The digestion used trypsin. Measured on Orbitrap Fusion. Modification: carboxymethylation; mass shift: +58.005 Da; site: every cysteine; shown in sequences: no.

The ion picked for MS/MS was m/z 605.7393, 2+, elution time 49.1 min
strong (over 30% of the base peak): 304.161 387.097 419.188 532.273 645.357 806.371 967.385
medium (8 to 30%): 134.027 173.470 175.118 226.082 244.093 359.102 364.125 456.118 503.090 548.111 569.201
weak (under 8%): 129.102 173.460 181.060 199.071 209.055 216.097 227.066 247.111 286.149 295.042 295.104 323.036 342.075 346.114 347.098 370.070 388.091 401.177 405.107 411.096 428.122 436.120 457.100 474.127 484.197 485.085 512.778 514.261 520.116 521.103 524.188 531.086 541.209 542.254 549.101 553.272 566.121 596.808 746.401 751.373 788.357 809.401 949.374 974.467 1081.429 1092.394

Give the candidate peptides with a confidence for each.
* ENCCILDER [99%]

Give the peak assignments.
m/z 532.27: y4
m/z 304.16: y2
m/z 645.36: y5
m/z 419.19: y3
m/z 806.37: y6
m/z 967.39: y7
m/z 387.10: b3-18
m/z 226.08: b2-18
m/z 175.12: y1
m/z 244.09: b2
m/z 548.11: b4-18
m/z 323.04: int. CC
m/z 405.11: b3
m/z 295.04: int. CC-28
m/z 549.10: b4-17
m/z 514.26: y4-18
m/z 216.10: a2
m/z 788.36: y6-18
m/z 949.37: y7-18
m/z 566.12: b4
m/z 227.07: b2-17
m/z 436.12: int. CCI
m/z 286.15: y2-18
m/z 484.20: y7^2
m/z 1081.43: y8
m/z 401.18: y3-18